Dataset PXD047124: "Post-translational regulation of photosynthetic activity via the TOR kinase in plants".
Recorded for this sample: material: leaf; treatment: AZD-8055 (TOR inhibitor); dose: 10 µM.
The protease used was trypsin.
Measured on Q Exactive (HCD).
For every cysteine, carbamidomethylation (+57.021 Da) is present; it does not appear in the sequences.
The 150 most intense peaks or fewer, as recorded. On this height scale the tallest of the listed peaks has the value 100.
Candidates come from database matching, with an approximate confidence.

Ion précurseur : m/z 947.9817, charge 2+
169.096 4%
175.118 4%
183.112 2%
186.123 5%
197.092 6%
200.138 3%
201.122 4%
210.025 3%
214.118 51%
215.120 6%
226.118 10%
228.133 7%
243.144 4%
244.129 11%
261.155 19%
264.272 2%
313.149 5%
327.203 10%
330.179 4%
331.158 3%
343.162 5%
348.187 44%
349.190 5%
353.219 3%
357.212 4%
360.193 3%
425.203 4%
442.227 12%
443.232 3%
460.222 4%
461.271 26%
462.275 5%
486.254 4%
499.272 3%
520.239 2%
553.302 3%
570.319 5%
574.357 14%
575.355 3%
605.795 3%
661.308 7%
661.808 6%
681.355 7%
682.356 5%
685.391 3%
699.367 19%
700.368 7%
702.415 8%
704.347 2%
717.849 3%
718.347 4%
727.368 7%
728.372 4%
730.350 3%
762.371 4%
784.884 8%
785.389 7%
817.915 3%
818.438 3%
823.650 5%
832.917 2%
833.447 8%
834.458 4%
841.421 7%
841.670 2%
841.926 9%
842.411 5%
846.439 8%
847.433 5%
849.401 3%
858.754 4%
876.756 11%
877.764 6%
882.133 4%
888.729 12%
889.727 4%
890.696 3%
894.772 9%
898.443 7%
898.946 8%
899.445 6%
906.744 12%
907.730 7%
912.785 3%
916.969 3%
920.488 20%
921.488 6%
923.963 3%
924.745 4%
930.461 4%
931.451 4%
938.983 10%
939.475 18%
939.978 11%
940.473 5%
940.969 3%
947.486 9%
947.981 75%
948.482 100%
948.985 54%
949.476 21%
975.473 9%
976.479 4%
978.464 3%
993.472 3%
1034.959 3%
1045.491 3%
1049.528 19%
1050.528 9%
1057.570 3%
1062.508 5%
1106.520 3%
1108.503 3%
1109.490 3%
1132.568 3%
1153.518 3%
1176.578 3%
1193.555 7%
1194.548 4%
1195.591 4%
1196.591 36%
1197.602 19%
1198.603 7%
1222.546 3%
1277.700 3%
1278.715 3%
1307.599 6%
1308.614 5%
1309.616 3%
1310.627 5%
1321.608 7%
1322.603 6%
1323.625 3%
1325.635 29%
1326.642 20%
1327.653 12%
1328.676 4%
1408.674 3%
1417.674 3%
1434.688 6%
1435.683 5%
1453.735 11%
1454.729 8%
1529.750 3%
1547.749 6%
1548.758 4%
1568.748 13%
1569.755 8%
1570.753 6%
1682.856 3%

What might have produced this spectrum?
VNLDKEFESMQLLSNK
Probability: 99%

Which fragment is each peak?
261.155 = y2; 348.187 = y3; 461.271 = y4; 574.357 = y5; 702.415 = y6; 833.447 = y7; 920.488 = y8; 1049.528 = y9; 1196.591 = y10; 1325.635 = y11; 1453.735 = y12; 727.368 = y12++; 1568.748 = y13; 784.884 = y13++; 841.421 = y14++; 898.443 = y15++; 214.118 = b2; 327.203 = b3; 442.227 = b4; 570.319 = b5; 699.367 = b6; 846.439 = b7; 975.473 = b8; 1062.508 = b9; 1193.555 = b10; 1321.608 = b11; 661.308 = b11++; 1434.688 = b12; 717.849 = b12++; 1547.749 = b13; 817.915 = b14++; 243.144 = y2-H2O; 244.129 = y2-NH3; 330.179 = y3-H2O; 331.158 = y3-NH3; 685.391 = y6-NH3; 832.917 = y14-NH3++; 197.092 = b2-NH3; 425.203 = b4-NH3; 553.302 = b5-NH3; 681.355 = b6-H2O; 1045.491 = b9-NH3; 1417.674 = b12-NH3; 1529.750 = b13-H2O; 186.123 = a2; 818.438 = a7; 947.486 = a8; 938.983 = prec-H2O++; 939.475 = prec-NH3++; 947.981 = prec++; 183.112 = internal LS-H2O; 200.138 = internal NL-CO; 201.122 = internal LS; 228.133 = internal NL; 343.162 = internal NLD; 357.212 = internal LDK; 460.222 = internal SMQL; 486.254 = internal LDKE; 520.239 = internal DKEF; 215.120 = b2 isotope; 349.190 = y3 isotope; 443.232 = b4 isotope; 462.275 = y4 isotope; 575.355 = y5 isotope; 661.808 = b11++ isotope; 682.356 = b6-H2O isotope; 700.368 = b6 isotope; 718.347 = b12++ isotope; 785.389 = y13++ isotope; 834.458 = y7 isotope; 841.926 = y14++ isotope; 898.946 = y15++ isotope; 899.445 = y15++ 2nd isotope; 921.488 = y8 isotope; 939.978 = prec-NH3++ isotope; 940.473 = prec-NH3++ 2nd isotope; 940.969 = prec-NH3++ 3rd isotope; 948.482 = prec++ isotope; 948.985 = prec++ 2nd isotope; 976.479 = b8 isotope; 1050.528 = y9 isotope; 1194.548 = b10 isotope; 1197.602 = y10 isotope; 1198.603 = y10 2nd isotope; 1322.603 = b11 isotope; 1326.642 = y11 isotope; 1327.653 = y11 2nd isotope; 1435.683 = b12 isotope; 1454.729 = y12 isotope; 1548.758 = b13 isotope; 1569.755 = y13 isotope; 1570.753 = y13 2nd isotope

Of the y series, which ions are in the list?
y2, y3, y4, y5, y6, y7, y8, y9, y10, y11, y12, y13, y14 and y15.